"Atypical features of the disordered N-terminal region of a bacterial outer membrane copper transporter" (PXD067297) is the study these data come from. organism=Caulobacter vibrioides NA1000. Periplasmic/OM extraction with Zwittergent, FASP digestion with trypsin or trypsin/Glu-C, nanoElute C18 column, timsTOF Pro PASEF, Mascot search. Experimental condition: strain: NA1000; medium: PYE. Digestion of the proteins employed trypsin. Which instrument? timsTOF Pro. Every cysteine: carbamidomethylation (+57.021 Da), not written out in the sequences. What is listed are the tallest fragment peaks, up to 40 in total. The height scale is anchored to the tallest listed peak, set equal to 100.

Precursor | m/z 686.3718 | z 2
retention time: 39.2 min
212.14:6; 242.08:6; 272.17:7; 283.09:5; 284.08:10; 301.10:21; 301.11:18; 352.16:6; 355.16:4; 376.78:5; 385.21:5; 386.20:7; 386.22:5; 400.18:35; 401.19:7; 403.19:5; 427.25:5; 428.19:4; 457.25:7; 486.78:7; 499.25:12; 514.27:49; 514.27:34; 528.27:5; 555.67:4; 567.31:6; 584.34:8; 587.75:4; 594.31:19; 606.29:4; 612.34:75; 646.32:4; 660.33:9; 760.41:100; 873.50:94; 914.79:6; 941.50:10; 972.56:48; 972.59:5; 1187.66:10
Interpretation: NADVVLFVGANPR (0.99)
Mods: none
Intensity explained: 69%
Cleavages seen: 8 of 12
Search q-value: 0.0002
Protein's organism: Caulobacter vibrioides
Assigned peaks: 272.17 = y2, 301.11 = b3, 385.21 = int ADVV, 386.22 = y3, 400.18 = b4, 427.25 = int DVVL, 457.25 = y4, 486.78 = y9++, 499.25 = b5, 514.27 = y5, 612.34 = b6, 760.41 = y7, 873.50 = y8, 972.56 = y9